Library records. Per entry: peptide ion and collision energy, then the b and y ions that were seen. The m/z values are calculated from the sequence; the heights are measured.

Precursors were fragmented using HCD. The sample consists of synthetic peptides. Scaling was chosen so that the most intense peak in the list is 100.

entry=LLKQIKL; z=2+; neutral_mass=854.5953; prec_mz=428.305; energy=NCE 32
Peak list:
(132.102, 30) (y1)
(227.175, 19) (b2)
(260.197, 39) (y2)
(315.221, 20) (y5(2+))
(355.270, 7) (b3)
(362.758, 4) (b6(2+))
(371.763, 37) (y6(2+))
(373.281, 17) (y3)
(483.329, 66) (b4)
(501.340, 18) (y4)
(596.413, 16) (b5)
(629.434, 100) (y5)
(724.508, 2) (b6)
(742.519, 47) (y6)

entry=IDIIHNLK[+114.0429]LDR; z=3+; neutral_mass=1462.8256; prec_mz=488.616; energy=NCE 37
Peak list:
(175.119, 45) (y1)
(229.118, 37) (b2)
(290.146, 10) (y2)
(342.202, 5) (b3)
(403.230, 21) (y3)
(505.281, 81) (y7(2+))
(561.823, 14) (y8(2+))
(618.365, 4) (y9(2+))
(645.368, 30) (y4)
(675.878, 17) (y10(2+))
(706.388, 6) (b6)
(758.452, 40) (y5)
(872.495, 100) (y6)
(1009.554, 54) (y7)
(1122.638, 8) (y8)

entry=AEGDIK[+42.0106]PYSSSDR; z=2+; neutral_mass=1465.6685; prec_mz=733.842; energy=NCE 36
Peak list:
(175.119, 12) (y1)
(201.087, 12) (b2)
(258.108, 3) (b3)
(290.146, 1) (y2)
(373.135, 13) (b4)
(377.178, 1) (y3)
(406.183, 2) (y7(2+))
(464.210, 3) (y4)
(486.219, 2) (b5)
(491.235, 3) (y8(2+))
(551.242, 6) (y5)
(656.325, 1) (b6)
(714.305, 5) (y6)
(811.358, 100) (y7)
(981.464, 25) (y8)
(1094.548, 6) (y9)
(1209.575, 1) (y10)
(1266.596, 6) (y11)

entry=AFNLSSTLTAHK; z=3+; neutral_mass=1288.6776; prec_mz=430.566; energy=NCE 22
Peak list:
(147.113, 3) (y1)
(219.113, 25) (b2)
(228.632, 1) (y4(2+))
(284.172, 3) (y2)
(285.174, 2) (y5(2+))
(333.156, 7) (b3)
(335.698, 2) (y6(2+))
(355.209, 3) (y3)
(379.214, 3) (y7(2+))
(422.730, 18) (y8(2+))
(446.240, 2) (b4)
(456.257, 14) (y4)
(479.272, 24) (y9(2+))
(533.272, 1) (b5)
(536.293, 100) (y10(2+))
(569.341, 7) (y5)
(609.828, 25) (y11(2+))
(670.388, 6) (y6)
(757.420, 13) (y7)
(844.452, 43) (y8)
(957.536, 3) (y9)

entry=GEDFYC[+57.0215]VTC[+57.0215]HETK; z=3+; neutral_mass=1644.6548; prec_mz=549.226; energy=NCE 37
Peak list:
(147.113, 17) (y1)
(187.071, 100) (b2)
(248.160, 30) (y2)
(302.098, 36) (b3)
(337.650, 3) (y5(2+))
(377.203, 11) (y3)
(388.174, 6) (y6(2+))
(437.708, 5) (y7(2+))
(514.262, 40) (y4)
(517.723, 33) (y8(2+))
(599.255, 24) (y9(2+))
(612.230, 2) (b5)
(672.789, 3) (y10(2+))
(674.293, 30) (y5)
(730.303, 5) (y11(2+))
(775.340, 90) (y6)
(871.329, 2) (b7)
(874.409, 56) (y7)
(1034.439, 51) (y8)
(1197.503, 13) (y9)

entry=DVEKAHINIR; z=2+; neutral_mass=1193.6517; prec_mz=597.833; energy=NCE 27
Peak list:
(175.119, 19) (y1)
(215.103, 27) (b2)
(288.203, 5) (y2)
(326.698, 3) (y5(2+))
(344.145, 16) (b3)
(362.217, 5) (y6(2+))
(402.246, 21) (y3)
(426.264, 53) (y7(2+))
(454.235, 2) (b8(2+))
(472.240, 8) (b4)
(490.785, 76) (y8(2+))
(515.330, 29) (y4)
(540.320, 50) (y9(2+))
(543.277, 33) (b5)
(652.389, 80) (y5)
(680.336, 13) (b6)
(723.426, 100) (y6)
(793.420, 9) (b7)
(851.521, 26) (y7)
(907.463, 2) (b8)
(980.564, 20) (y8)
(1020.547, 7) (b9)

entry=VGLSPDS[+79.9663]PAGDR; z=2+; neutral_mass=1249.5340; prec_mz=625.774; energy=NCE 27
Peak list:
(157.097, 11) (b2)
(175.119, 15) (y1)
(270.181, 20) (b3)
(347.167, 8) (y3)
(357.213, 27) (b4)
(418.204, 3) (y4)
(447.671, 78) (y8(2+))
(491.187, 60) (y9(2+))
(515.257, 39) (y5)
(547.729, 6) (y10(2+))
(569.293, 6) (b6)
(576.240, 5) (y11(2+))
(682.256, 9) (y6)
(894.335, 100) (y8)
(981.367, 32) (y9)
(1094.451, 3) (y10)
(1151.473, 8) (y11)

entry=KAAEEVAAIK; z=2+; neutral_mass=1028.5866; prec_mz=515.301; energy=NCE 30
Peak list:
(147.113, 77) (y1)
(200.139, 21) (b2)
(260.197, 28) (y2)
(331.234, 12) (y3)
(350.187, 5) (b7(2+))
(400.219, 4) (b4)
(402.271, 9) (y4)
(501.340, 9) (y5)
(628.330, 9) (b6)
(630.382, 16) (y6)
(699.367, 21) (b7)
(759.425, 18) (y7)
(770.404, 63) (b8)
(830.462, 93) (y8)
(883.488, 32) (b9)
(901.499, 100) (y9)

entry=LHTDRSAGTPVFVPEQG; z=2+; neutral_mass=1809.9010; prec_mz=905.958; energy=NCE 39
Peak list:
(204.098, 88) (y2)
(251.150, 65) (b2)
(333.140, 12) (y3)
(352.198, 8) (b3)
(430.193, 100) (y4)
(467.225, 8) (b4)
(470.236, 41) (b9(2+))
(518.762, 27) (b10(2+))
(568.296, 13) (b11(2+))
(623.326, 16) (b5)
(781.395, 8) (b7)
(838.417, 9) (b8)
(939.464, 44) (b9)
(1135.585, 43) (b11)
(1282.654, 49) (b12)
(1381.722, 14) (b13)

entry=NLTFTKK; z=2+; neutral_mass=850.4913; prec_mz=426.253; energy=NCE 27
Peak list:
(147.113, 6) (y1)
(228.134, 23) (b2)
(275.208, 5) (y2)
(312.689, 2) (y5(2+))
(329.182, 4) (b3)
(369.231, 8) (y6(2+))
(376.255, 8) (y3)
(523.324, 19) (y4)
(624.372, 100) (y5)
(737.456, 9) (y6)

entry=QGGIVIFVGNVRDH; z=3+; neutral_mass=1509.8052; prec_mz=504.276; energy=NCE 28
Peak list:
(156.077, 16) (y1)
(186.087, 7) (b2)
(243.109, 6) (b3)
(271.104, 2) (y2)
(320.662, 5) (y5(2+))
(349.172, 20) (y6(2+))
(356.193, 6) (b4)
(398.707, 43) (y7(2+))
(427.205, 9) (y3)
(455.261, 8) (b5)
(472.241, 90) (y8(2+))
(526.273, 8) (y4)
(528.783, 79) (y9(2+))
(568.345, 12) (b6)
(578.317, 51) (y10(2+))
(634.859, 1) (y11(2+))
(640.316, 15) (y5)
(663.370, 6) (y12(2+))
(691.881, 7) (y13(2+))
(697.338, 100) (y6)
(715.414, 7) (b7)
(796.406, 48) (y7)
(943.474, 30) (y8)
(1056.558, 3) (y9)